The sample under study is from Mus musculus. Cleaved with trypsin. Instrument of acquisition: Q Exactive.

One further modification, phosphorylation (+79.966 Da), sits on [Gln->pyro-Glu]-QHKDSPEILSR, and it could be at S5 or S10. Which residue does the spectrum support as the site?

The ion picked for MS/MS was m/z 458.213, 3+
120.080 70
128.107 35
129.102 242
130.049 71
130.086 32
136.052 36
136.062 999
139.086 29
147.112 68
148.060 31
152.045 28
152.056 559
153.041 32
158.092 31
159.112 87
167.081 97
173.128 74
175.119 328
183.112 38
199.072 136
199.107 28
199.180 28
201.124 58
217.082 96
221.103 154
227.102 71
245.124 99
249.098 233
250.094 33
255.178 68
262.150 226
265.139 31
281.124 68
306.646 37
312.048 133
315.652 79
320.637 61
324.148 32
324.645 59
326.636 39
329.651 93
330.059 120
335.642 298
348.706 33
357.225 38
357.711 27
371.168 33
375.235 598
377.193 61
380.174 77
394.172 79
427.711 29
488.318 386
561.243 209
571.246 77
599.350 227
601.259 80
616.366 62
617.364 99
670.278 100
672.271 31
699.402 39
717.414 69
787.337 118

Localized to S5: [Gln->pyro-Glu]-QHKDS[Phospho]PEILSR. y2 at 262.150, y3 at 375.235 and y4 at 488.318: consistent with S5, not with S10.

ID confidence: 99%
Fragment annotation:
- y3, 375.24
- y4, 488.32
- y1, 175.12
- b2, 249.10
- y5-H2O, 599.35
- y2, 262.15
- b5-H3PO4, 561.24
- a2, 221.10
- b7-H3PO4, 787.34
- y2-NH3, 245.12
- y5, 617.36
- b6-H3PO4++, 329.65
- b7-H3PO4++, 394.17
- int(LS-CO), 173.13
- int(PE), 227.10
- b5-H3PO4++, 281.12
- b3, 377.19
- int(LS), 201.12
- y3-H2O, 357.23
- int(LS-H2O), 183.11
- y6-H2O++, 348.71
- y1-NH3, 158.09
- int(PE-CO), 199.11
- y6++, 357.71